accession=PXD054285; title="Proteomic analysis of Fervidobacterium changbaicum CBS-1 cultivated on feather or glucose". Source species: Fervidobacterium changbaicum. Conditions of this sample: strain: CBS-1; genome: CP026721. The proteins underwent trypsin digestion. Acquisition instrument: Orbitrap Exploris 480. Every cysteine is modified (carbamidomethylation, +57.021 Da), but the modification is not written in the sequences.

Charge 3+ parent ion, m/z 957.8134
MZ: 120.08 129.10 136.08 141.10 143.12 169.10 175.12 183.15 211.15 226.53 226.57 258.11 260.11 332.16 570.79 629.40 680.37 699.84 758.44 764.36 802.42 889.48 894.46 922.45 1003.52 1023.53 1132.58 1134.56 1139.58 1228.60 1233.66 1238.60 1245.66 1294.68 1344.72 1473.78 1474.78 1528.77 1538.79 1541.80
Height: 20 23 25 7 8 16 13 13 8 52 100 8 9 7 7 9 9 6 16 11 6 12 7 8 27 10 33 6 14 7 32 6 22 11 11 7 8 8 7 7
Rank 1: KKYENYEALMQEVLENMELVLER 0.99
Chemical formula: C126H203N31O41S2
Cleavages seen: 12 of 22
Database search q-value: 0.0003
Observed mass: 2870.418 Da
Residues the ladder does not order: Y3-Y6, E7-L9, M10-Q11, L19-E22
Fragment annotation: y1 175.12 | y5 629.40 | y6 758.44 | y7 889.48 | y8 1003.52 | y9 1132.58 | y10 1245.66 | y11 1344.72 | y12 1473.78 | y17++ 1023.53 | b2++ 129.10 | b9 1139.58 | b11++ 699.84 | b12++ 764.36 | y10-NH3 1228.60 | imm. Y 136.08 | y12 isotope 1474.78